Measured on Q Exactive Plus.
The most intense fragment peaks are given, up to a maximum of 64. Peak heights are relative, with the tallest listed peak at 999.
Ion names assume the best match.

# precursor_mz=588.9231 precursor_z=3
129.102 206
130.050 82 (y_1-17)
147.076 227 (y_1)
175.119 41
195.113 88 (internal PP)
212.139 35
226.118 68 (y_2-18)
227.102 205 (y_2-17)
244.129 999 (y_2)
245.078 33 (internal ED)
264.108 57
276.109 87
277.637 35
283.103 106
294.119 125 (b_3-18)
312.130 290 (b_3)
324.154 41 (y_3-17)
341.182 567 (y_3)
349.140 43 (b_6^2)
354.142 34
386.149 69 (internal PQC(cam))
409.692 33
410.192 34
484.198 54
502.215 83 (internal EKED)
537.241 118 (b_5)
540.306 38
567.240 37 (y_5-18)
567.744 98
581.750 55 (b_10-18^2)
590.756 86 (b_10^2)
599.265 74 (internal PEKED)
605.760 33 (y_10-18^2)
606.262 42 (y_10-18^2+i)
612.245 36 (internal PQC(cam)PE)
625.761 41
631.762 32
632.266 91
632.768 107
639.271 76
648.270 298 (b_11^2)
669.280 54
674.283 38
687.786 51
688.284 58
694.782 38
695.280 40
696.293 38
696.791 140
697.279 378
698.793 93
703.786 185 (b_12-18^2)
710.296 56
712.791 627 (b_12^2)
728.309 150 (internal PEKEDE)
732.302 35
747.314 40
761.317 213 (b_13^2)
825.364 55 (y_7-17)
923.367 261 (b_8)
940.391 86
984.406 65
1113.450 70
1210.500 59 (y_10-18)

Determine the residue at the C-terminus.
Residue: glutamine (Q).

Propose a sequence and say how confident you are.
SSHPQC(cam)PEKEDEPPQ (0.99)